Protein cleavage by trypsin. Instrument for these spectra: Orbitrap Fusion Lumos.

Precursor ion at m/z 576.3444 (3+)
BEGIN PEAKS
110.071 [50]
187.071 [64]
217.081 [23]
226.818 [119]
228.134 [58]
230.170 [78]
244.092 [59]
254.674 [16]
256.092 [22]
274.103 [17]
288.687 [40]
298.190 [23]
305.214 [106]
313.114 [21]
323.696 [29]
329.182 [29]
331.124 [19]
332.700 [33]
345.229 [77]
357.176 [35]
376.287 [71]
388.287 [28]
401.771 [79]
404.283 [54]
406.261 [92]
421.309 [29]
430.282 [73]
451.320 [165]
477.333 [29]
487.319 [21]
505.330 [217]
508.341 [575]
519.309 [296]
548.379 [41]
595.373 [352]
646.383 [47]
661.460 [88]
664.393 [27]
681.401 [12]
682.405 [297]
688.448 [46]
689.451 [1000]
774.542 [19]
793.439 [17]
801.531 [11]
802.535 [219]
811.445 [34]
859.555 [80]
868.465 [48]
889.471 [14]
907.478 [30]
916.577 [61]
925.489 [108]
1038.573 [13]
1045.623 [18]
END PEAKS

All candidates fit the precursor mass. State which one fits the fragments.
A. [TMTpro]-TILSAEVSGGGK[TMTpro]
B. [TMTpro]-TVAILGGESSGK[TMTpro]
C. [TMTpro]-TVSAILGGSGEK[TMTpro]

[TMTpro]-TVAILGGESSGK[TMTpro], candidate B. How many b and y ions match? 4 for A, 17 for B and 3 for C.

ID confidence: very strong, 99%
Peak annotations: 187.071 (internal GE) | 217.081 (internal ES) | 228.134 (internal LGG) | 244.092 (internal GGE) | 254.674 (y2++) | 256.092 (internal GES-H2O) | 274.103 (internal GES) | 298.190 (y3++) | 305.214 (tag ion) | 331.124 (internal GGES) | 332.700 (y4-H2O++) | 357.176 (internal LGGE) | 406.261 (b1) | 451.320 (y1) | 477.333 (a2) | 487.319 (b2-H2O) | 505.330 (b2) | 508.341 (y2) | 595.373 (y3) | 661.460 (a4) | 664.393 (y4-H2O) | 682.405 (y4) | 689.451 (b4) | 774.542 (a5) | 793.439 (y5-H2O) | 802.535 (b5) | 811.445 (y5) | 859.555 (b6) | 868.465 (y6) | 907.478 (y7-H2O) | 916.577 (b7) | 925.489 (y7) | 1038.573 (y8) | 1045.623 (b8)